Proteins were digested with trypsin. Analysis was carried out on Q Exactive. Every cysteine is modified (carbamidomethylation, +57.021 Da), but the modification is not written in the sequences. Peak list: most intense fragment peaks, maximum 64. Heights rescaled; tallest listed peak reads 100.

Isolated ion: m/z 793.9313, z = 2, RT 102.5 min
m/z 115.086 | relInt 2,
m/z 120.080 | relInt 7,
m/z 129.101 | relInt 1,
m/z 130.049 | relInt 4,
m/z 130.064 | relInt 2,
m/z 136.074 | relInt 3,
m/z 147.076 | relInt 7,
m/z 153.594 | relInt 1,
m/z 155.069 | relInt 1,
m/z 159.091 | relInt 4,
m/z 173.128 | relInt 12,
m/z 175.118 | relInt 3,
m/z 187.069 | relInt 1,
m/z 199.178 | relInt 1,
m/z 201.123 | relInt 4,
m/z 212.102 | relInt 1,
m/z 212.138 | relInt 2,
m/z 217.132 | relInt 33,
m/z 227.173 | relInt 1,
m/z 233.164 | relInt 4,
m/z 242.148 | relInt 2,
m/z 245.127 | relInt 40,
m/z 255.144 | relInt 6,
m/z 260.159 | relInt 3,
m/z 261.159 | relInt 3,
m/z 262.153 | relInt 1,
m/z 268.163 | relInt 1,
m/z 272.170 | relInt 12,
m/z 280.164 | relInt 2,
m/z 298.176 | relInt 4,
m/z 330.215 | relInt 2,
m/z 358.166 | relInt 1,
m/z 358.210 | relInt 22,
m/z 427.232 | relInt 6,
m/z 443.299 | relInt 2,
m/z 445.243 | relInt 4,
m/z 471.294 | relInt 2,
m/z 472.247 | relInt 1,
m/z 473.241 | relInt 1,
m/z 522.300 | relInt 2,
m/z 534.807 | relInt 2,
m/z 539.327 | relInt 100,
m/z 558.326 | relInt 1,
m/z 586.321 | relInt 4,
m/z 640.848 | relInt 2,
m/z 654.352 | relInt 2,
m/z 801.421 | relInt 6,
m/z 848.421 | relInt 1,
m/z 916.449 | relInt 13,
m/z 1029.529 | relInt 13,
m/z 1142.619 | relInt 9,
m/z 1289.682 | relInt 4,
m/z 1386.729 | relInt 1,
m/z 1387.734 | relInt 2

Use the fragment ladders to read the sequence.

Converting the precursor at m/z 793.9313 (2+) to neutral mass gives 1585.848 Da.

y ladder, read from the C-terminal end, beginning with water plus a proton (19.018):
y1 175.118: +156.100 = R
y2 272.170: +97.052 = P
y? 539.327: +267.157 = a gap of unknown composition
y? 654.352: +115.025 = D
y? 801.421: +147.069 = F
y? 916.449: +115.028 = D
y? 1029.529: +113.080 = L/I
y? 1142.619: +113.090 = L/I
y? 1289.682: +147.063 = F
y? 1386.729: +97.047 = P
From the end of the y ladder to the whole peptide (MH+): 200.13 = a gap, perhaps L/I + S, or T + V

From a start of one proton (1.007), the b ions read from the N-terminal end:
b2 201.123: +200.116 = a gap, perhaps L/I + S, or T + V
b3 298.176: +97.053 = P
b4 445.243: +147.067 = F
b5 558.326: +113.083 = L/I

Putting the steps together: <200.116>PFLLDFD<267.157>PR. This is not a full sequence. L = Leu or Ile.

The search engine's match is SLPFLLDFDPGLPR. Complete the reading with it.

200.116 = SL (calculated 200.116)
267.157 = PGL (calculated 267.158)
Calculated mass 1585.850 Da; observed 1585.848 Da.

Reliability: confident
Ions assigned: y1 175.118, y2 272.170, y5 539.327, y6 654.352, y7 801.421, y8 916.449, y9 1029.529, y10 1142.619, y11 1289.682, y12 1386.729, b2 201.123, b3 298.176, b4 445.243, b5 558.326, y2-NH3 255.144, y5-NH3 522.300, b3-H2O 280.164, b4-H2O 427.232, a2 173.128, int(LL-CO) 199.178, int(PF-CO) 217.132, int(LL) 227.173, int(FL-CO) 233.164, int(PF) 245.127, int(FL) 261.159, int(PGL) 268.163, int(LPF) 358.210, int(LPFL) 471.294, int(PFLLD) 586.321, immonium F 120.080, y12 iso1 1387.734